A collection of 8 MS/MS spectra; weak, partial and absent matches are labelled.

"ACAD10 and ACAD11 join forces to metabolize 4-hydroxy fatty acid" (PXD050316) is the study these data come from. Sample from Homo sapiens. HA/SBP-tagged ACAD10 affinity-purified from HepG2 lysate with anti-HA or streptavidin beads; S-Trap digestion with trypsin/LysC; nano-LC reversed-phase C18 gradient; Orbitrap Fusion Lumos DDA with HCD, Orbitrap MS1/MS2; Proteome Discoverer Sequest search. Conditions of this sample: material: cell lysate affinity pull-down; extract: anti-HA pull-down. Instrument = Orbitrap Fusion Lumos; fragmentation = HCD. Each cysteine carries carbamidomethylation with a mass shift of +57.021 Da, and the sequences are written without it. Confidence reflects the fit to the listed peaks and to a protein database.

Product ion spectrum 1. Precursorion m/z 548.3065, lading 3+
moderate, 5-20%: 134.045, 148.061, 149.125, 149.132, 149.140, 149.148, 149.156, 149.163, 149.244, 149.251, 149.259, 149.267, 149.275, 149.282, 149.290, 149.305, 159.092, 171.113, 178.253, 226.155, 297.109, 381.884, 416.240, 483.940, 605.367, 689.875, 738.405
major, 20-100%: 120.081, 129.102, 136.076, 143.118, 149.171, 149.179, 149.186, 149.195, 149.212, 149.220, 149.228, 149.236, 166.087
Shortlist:
* GLASKFTSLTKVLYD (favoured, 80%)
Fragment matches:
ion	m/z
immonium F	120.081
y1	134.045
immonium Y	136.076
a2	143.118
b2	171.113
y2	297.109
y6	738.405

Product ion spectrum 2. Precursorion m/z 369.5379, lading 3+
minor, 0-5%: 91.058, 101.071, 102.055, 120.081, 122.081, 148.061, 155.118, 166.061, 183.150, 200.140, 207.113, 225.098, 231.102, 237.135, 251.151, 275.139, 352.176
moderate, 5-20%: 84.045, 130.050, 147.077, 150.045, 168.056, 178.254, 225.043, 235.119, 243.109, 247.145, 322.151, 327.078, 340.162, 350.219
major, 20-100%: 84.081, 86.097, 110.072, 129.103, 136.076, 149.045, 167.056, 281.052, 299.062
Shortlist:
* KYAKYLPHS (favoured, 65%)
Fragment matches:
ion	m/z
immonium K-NH3	84.081
immonium L/I	86.097
immonium H	110.072
immonium Y	136.076
y2-H2O	225.098
y2	243.109
b2-NH3	275.139
y3-H2O	322.151
y3	340.162

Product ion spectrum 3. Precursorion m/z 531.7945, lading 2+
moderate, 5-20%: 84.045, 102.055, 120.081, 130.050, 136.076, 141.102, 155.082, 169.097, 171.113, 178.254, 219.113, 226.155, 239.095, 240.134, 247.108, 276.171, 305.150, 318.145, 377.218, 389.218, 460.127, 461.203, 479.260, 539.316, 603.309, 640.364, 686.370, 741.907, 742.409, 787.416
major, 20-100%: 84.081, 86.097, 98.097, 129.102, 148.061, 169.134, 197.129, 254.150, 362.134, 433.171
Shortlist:
* FKTPKEAIE (uncertain, 55%)
Fragment matches:
ion	m/z
immonium E-H2O	84.045
immonium K-NH3	84.081
immonium L/I	86.097
immonium E	102.055
immonium F	120.081
y1-H2O	130.050
y1	148.061
b2	276.171
b3	377.218
y6	686.370
y7	787.416

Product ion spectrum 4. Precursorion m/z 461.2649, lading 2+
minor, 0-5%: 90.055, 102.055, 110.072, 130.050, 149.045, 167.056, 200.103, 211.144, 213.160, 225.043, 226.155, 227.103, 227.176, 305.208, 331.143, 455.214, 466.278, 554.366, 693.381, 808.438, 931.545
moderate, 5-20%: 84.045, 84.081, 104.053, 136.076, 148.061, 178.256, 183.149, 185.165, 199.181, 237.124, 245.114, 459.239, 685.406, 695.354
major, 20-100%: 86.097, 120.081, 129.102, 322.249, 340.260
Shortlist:
* ILKAQMFA (probable, 85%)
Precursor error: -0.1 ppm; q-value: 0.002; Order taken from the database: K3-Q5
Fragment matches:
ion	m/z
immonium Q-NH3	84.045
immonium K-NH3	84.081
immonium L/I	86.097
y1	90.055
immonium M	104.053
immonium F	120.081
a2	199.181
b2	227.176
y2	237.124
int AQM	331.143
int KAQM	459.239
b5	554.366
b6	685.406
y6	695.354
y7	808.438

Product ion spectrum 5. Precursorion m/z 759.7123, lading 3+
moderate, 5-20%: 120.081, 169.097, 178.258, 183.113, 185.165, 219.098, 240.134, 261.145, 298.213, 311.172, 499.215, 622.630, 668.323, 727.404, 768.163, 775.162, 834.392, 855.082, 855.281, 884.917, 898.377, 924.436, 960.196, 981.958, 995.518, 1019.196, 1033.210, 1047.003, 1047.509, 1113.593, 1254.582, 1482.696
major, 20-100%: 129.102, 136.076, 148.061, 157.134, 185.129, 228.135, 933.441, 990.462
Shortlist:
* AIINPTNADIDLKDDLGNTLE and a sodium ion in place of a proton (+21.982 Da), position not fixed by the fragments (probable, 90%)
Fragment matches:
ion	m/z
y1	148.061
a2	157.134
b2	185.129
int IN	228.135
y2	261.145
b3	298.213
int PTNAD	499.215
y15^2+	834.392
y16^2+	884.917
y8	898.377
y17-H2O^2+	924.436
y17^2+	933.441
y18-NH3^2+	981.958
y18^2+	990.462
y19^2+	1047.003
y19^2+ 13C	1047.509
y11	1254.582
y13	1482.696

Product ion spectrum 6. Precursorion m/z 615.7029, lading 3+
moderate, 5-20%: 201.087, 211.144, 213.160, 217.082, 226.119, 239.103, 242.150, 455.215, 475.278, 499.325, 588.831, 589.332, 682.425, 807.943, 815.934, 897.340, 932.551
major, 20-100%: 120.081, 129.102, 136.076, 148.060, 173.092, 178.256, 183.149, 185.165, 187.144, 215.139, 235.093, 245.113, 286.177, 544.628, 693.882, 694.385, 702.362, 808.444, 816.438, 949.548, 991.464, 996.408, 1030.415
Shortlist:
* TLALLQKQPPQQPAAKI (probable, 90%)
Precursor error: -0.8 ppm; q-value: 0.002; Order taken from the database: T1-L2, L4-Q8, P9-Q12, P13-I17
Fragment matches:
ion	m/z
a2	187.144
b2	215.139
b3	286.177
y9^2+	475.278
y5	499.325
y9	949.548

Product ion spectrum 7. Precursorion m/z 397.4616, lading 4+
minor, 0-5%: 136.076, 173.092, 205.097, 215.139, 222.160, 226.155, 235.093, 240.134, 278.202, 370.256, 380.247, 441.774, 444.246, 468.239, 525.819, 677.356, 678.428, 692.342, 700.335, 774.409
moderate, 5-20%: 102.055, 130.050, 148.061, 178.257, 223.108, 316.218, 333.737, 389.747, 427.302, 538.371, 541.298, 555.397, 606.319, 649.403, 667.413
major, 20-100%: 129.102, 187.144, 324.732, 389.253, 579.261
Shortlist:
* LAGQSRAEPASSRKE (probable, 90%)
Precursor error: +0.0 ppm; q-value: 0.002; Order taken from the database: L1-A2, G3-E8, S11-K14
Fragment matches:
ion	m/z
immonium E	102.055
y1-H2O	130.050
y1	148.061
y13^3+	468.239
y5	606.319
y6	677.356
y7	774.409

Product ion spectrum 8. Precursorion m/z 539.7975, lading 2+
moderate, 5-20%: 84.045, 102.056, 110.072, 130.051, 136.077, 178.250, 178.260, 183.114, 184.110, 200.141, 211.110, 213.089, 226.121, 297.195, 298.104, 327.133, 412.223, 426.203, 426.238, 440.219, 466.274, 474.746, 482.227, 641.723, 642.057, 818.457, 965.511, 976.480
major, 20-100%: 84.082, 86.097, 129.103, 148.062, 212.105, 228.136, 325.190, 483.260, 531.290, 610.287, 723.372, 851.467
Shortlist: unknown